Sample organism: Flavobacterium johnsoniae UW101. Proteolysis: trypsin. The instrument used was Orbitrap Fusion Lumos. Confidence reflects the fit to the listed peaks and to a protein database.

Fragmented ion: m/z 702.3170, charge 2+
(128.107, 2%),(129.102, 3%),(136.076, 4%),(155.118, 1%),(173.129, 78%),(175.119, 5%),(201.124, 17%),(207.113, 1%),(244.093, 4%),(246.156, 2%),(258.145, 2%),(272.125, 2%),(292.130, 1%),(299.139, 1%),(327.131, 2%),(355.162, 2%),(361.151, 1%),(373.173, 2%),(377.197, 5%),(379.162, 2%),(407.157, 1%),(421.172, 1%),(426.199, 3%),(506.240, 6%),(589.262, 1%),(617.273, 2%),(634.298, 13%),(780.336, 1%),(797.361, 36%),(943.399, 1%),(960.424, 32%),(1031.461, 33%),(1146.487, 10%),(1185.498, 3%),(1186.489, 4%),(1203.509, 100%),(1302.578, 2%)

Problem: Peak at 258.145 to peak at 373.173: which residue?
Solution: gap=115.028; residue=aspartate (D); residue mass=115.027

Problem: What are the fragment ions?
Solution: 175.119 [y1+ +R] | 246.156 [y2+ +A] | 377.197 [y3+ +M] | 506.240 [y4+ +E] | 634.298 [y5+ +Q] | 797.361 [y6+ +Y] | 960.424 [y7+ +Y] | 1031.461 [y8+ +A] | 1146.487 [y9+ +D] | 1203.509 [y10+ +G] | 1302.578 [y11+ +V] | 201.124 [b2+ +TV] | 258.145 [b3+ +G] | 373.173 [b4+ +D] | 617.273 [y5-NH3+] | 780.336 [y6-NH3+] | 943.399 [y7-NH3+] | 1185.498 [y10-H2O+] | 1186.489 [y10-NH3+] | 355.162 [b4-H2O+] | 426.199 [b5-H2O+] | 589.262 [b6-H2O+] | 173.129 [a2+] | 244.093 [internal GDA] | 272.125 [internal VGD] | 292.130 [internal YQ] | 407.157 [internal GDAY] | 421.172 [internal YQE] | 136.076 [imm Y]

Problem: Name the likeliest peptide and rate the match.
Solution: TVGDAYYQEMAR (prob. 99%)

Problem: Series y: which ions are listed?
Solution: y1, y2, y3, y4, y5, y6, y7, y8, y9, y10 and y11.

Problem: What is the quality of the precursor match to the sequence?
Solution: m/z calculated: 702.3166. Resulting error: +0.5 ppm.